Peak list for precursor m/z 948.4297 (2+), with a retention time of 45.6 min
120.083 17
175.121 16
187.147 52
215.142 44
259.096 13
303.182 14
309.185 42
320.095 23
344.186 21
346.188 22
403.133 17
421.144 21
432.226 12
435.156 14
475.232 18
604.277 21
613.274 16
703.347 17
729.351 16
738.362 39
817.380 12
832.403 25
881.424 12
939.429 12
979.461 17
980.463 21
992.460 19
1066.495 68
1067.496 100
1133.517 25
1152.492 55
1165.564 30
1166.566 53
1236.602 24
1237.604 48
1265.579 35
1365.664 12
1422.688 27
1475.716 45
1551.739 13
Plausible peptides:
1. N(deam)GM(ox)TPIIC(cam)C(cam)GETLEQR - near certain
Modifications: deamidation on N1, oxidation on M3, carbamidomethylation on C8 and carbamidomethylation on C9
Formula: C75H126N22O29S3
Mass error: +11.9 ppm
Share of listed intensity explained: 33%
Backbone bonds with an ion: 8 of 15
Neutral mass: 1894.845 Da
Residues whose order the peaks leave open: N1-M3, P5-I6, C9-L13
Peak assignments: 175.121 y1, 303.182 y2, 320.095 b3, 344.186 internal ETL, 403.133 b4-18, 421.144 b4, 432.226 y3, 613.274 b6-18, 729.351 y12-18^2, 738.362 y12^2, 939.429 parent-18^2, 992.460 y8, 1152.492 y9, 1265.579 y10, 1475.716 y12

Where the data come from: Conditions of this sample: material: bacterial cells; medium: meat simulation medium; time: exponential growth phase. Peptides were generated by digestion with trypsin. Spectra were acquired by HCD fragmentation; the instrument was Q Exactive HF-X.